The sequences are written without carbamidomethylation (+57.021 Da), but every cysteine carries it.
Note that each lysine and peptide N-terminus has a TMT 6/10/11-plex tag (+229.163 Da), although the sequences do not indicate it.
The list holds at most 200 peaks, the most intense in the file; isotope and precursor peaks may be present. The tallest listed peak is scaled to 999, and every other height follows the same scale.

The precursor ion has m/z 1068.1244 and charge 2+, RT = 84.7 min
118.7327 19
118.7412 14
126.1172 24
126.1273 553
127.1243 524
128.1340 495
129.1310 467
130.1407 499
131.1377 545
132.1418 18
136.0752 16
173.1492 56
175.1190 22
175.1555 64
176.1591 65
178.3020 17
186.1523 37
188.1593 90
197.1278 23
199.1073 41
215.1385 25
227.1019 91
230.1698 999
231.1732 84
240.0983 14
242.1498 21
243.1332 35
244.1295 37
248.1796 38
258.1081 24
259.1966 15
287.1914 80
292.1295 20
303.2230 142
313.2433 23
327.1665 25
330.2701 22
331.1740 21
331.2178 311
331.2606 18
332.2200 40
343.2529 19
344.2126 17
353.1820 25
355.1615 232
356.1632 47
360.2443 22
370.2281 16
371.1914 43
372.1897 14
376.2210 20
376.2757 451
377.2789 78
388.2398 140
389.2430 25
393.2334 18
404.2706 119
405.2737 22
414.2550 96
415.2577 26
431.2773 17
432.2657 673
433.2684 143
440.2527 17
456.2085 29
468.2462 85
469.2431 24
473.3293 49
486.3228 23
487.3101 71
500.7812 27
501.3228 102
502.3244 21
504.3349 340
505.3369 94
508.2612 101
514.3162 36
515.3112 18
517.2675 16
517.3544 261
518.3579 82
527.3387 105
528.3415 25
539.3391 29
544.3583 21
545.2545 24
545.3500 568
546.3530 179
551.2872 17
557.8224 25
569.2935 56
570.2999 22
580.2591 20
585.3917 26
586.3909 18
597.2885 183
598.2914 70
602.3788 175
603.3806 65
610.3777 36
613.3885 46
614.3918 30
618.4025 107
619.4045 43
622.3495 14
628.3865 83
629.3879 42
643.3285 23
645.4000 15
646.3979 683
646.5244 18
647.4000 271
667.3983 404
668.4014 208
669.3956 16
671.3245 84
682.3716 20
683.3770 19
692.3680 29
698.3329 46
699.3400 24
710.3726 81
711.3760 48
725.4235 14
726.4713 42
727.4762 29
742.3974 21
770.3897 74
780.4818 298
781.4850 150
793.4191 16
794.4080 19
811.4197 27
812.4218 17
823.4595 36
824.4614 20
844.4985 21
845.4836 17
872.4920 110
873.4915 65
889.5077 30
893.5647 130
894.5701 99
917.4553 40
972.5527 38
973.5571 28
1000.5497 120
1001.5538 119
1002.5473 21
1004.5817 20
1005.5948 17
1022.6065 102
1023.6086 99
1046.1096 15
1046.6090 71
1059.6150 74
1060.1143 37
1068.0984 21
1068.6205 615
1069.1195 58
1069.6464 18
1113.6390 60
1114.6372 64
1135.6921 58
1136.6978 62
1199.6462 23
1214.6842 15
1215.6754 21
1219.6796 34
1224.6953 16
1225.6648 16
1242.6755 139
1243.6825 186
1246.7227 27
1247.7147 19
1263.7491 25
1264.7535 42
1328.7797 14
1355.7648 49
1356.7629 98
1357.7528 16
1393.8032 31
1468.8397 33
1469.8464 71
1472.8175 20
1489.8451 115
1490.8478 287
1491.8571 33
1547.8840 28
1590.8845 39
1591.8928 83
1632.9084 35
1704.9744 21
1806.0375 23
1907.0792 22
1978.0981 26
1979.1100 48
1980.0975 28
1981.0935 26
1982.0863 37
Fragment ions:
- 230.1698: intact tag
- 646.3979: b4
- 432.2657: b2
- 545.3500: b3
- 126.1273: reporter ion
- 131.1377: reporter ion
- 127.1243: reporter ion
- 130.1407: reporter ion
- 128.1340: reporter ion
- 129.1310: reporter ion
- 376.2757: y1
- 667.3983: y3
- 504.3349: y2
- 331.2178: b1
- 780.4818: y4
- 647.4000: b4 isotope
- 517.3544: a3
- 355.1615: internal PEQ
- 668.4014: y3 isotope
- 1243.6825: b9 isotope
- 597.2885: internal PEQLE
- 546.3530: b3 isotope
- 781.4850: y4 isotope
- 433.2684: b2 isotope
- 303.2230: a1
- 1242.6755: b9
- 893.5647: y5
- 1000.5497: b7
- 1001.5538: b7 isotope
- 404.2706: a2
- 1489.8451: y10
- 872.4920: b6
- 618.4025: a4
- 527.3387: b3-18
- 1022.6065: y6
- 1023.6086: y6 isotope
- 894.5701: y5 isotope
- 414.2550: b2-18
- 505.3369: y2 isotope
- 227.1019: internal PE
- 468.2462: internal PEQL
- 231.1732: intact tag isotope
- 628.3865: b4-18
- 518.3579: a3 isotope
- 710.3726: internal PEQLEI
- 377.2789: y1 isotope
- 1059.6150: p-17(2+)
- 487.3101: y2-17
- 598.2914: internal PEQLE isotope
- 873.4915: b6 isotope
- 1114.6372: b8 isotope
- 1136.6978: y7 isotope
- 1113.6390: b8
- 1135.6921: y7
- 1355.7648: b10
- 711.3760: internal PEQLEI isotope
- 356.1632: internal PEQ isotope
- 371.1914: internal EQL
- 619.4045: a4 isotope
- 629.3879: b4-18 isotope
- 199.1073: internal TP
- 332.2200: b1 isotope
- 1590.8845: y11
- 972.5527: a7
- 1060.1143: p-17(2+) isotope
- 243.1332: internal LE
- 1468.8397: b11
- 456.2085: internal TPEQ
- 973.5571: a7 isotope
- 1246.7227: y8-17
- 415.2577: b2-18 isotope
- 215.1385: internal TI
- 528.3415: b3-18 isotope
- 1263.7491: y8
- 353.1820: internal EQL-18
- 126.1172: reporter ion
- 258.1081: internal EQ
- 197.1278: internal TI-18
- 486.3228: y2-18
- 405.2737: a2 isotope
- 844.4985: a6
- 242.1498: internal QL
- 1472.8175: y10-17
- 292.1295: internal YQ
- 132.1418: reporter ion isotope
- 136.0752: imm Y
- 1214.6842: a9
- 240.0983: internal EQ-18
ID: TTITPEQLEILYQK (99%)
Modified residues: only the fixed ones; Chemical formula: C92[13C]8H165N19[15N]2O29; Mass error: +2.4 ppm; Precursor neutral mass: 2134.234 Da
Probable second peptide in the scan: YDYVFPENGLVAYK, 2+, precursor 1068.58. Ions: b2 508.2612, y2 539.3391, y3 610.3777, b3 671.3245, b4 770.3897, b5 917.4553

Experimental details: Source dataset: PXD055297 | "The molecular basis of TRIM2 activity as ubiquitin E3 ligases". Species listed for the study: Homo sapiens and Mus musculus. Recorded for this sample: method: TMT isobaric labelling, high pH reversed-phase fractionation, nanoLC-MS/MS DDA; fraction: fraction 3. The peptides come from proteins digested with trypsin. Fragmentation = HCD.